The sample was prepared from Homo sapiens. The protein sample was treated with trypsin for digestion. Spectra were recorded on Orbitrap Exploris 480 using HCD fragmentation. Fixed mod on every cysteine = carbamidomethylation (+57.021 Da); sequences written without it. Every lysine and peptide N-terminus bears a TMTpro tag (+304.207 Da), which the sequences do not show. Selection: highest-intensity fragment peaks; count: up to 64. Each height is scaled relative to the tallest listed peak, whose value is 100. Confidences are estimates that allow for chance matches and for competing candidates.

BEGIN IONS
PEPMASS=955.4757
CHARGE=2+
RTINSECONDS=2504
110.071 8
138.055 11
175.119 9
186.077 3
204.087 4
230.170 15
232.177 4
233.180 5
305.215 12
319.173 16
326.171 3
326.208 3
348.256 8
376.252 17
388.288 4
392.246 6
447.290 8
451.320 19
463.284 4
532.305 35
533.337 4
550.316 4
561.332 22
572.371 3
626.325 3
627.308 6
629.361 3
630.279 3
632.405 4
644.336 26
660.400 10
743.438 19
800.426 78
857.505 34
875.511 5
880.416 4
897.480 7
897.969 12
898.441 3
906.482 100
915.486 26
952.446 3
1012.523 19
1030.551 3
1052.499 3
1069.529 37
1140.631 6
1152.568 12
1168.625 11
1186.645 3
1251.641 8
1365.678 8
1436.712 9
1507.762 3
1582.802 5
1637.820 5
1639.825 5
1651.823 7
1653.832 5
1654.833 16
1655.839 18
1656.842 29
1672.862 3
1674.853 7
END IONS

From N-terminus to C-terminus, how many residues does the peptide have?
16 amino acid residues.

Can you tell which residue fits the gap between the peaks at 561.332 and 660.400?
Observed 99.068, residue mass 99.068, matched to valine (V).

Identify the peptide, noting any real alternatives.
- AANVT[Phospho]GPDGVPVEGSR (0.99)

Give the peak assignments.
- y1, 175.119
- y3, 319.173
- y6, 644.336
- y8, 800.426
- y11, 1069.529
- b1, 376.252
- b2, 447.290
- b3, 561.332
- b4, 660.400
- b6, 898.441
- y6-H2O, 626.325
- y6-NH3, 627.308
- y11-NH3, 1052.499
- y12-H3PO4, 1152.568
- y13-H3PO4, 1251.641
- y14-H3PO4, 1365.678
- y15-H3PO4, 1436.712
- b5-H3PO4, 743.438
- b10-H3PO4, 1168.625
- a1, 348.256
- a3, 533.337
- a4, 632.405
- precursor-H3PO4(2+), 906.482
- internal PVE, 326.171
- intact tag, 305.215

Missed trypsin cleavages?
No missed cleavages.

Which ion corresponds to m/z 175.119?
m/z 175.119 = y1; the last residue (R), charge 1+.

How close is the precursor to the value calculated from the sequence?
The theoretical m/z is 955.4706, which gives an error of +5.3 ppm.

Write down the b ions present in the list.
b1, b2, b3, b4 and b6.